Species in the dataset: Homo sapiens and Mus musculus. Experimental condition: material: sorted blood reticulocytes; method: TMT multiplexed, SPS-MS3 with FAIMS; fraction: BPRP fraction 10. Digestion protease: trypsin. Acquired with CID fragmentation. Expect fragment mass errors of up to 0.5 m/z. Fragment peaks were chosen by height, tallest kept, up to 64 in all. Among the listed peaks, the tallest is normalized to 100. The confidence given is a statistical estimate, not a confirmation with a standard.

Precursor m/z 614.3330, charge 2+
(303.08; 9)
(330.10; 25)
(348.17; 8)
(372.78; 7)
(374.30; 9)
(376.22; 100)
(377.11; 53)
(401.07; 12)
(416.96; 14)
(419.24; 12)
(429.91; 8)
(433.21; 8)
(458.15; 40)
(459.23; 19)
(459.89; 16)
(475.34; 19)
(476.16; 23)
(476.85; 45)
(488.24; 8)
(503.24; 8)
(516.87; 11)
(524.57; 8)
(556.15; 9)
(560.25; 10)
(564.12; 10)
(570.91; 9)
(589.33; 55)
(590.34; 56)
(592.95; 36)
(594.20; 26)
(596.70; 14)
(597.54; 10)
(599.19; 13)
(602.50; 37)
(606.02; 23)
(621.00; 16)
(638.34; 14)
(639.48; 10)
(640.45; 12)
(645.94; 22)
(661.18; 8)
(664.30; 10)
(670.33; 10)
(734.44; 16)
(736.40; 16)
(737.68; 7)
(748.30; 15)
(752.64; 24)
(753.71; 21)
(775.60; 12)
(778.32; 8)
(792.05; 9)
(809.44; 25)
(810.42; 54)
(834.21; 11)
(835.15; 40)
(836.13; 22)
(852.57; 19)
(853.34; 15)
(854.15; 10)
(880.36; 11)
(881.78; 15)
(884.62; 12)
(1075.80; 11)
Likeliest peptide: EFAAGYNVK(+229.16) (confidence 0.99)
Modified residues: a TMT 6/10/11-plex tag on K9; Elemental formula: C54[13C]4H87N12[15N]O16; Monoisotopic mass: 1226.6498 Da; Mass error: +1.3 ppm; Backbone bonds with an ion: 6 of 8; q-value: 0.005; Observed mass: 1226.651 Da; Stretches of unproven order: E1-A3
Explained peaks:
ion	m/z
y1	376.22
y3	589.33
b5-H2O	458.15
y5	809.44
b3-H2O	330.10
b5	476.16
y2	475.34
b4	419.24
b4-H2O	401.07
y6	880.36
b3	348.17